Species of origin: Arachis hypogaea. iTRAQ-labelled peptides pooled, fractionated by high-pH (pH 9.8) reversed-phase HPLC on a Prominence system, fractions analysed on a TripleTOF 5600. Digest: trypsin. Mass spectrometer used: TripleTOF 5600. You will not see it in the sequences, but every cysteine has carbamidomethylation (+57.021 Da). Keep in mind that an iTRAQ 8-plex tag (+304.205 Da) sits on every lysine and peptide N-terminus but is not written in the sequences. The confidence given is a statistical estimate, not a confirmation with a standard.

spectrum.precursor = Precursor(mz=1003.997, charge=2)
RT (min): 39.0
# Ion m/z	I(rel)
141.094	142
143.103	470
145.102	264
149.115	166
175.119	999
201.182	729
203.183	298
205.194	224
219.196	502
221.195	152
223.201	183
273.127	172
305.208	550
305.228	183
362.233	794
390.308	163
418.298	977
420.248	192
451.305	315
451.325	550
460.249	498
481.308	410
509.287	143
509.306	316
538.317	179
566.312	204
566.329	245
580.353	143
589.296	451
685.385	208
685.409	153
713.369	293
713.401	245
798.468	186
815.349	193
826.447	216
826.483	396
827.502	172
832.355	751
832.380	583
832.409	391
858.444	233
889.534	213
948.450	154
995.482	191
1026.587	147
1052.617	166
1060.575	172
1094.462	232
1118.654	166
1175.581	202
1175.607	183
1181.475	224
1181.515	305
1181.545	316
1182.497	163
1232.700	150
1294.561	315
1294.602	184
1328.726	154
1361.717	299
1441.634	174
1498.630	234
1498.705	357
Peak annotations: y1 (175.119), y4 (460.249), y5 (589.296), y7 (832.380), y9 (1094.462), y10 (1181.515), y11 (1294.602), y12 (1441.634), y13 (1498.705), b1 (362.233), b2 (509.306), b3 (566.329), b4 (713.401), b5 (826.483), b7 (1060.575), b8 (1175.607), y7-NH3 (815.349), a2 (481.308), p-NH3^2 (995.482)
Best candidate: GFGFISFDNEEAVDR [99%]
PTMs: only the fixed ones | Chemical formula: C83[13C]7H131N22[15N]O29 | Explained intensity: 36% | Cleavages seen: 11 of 14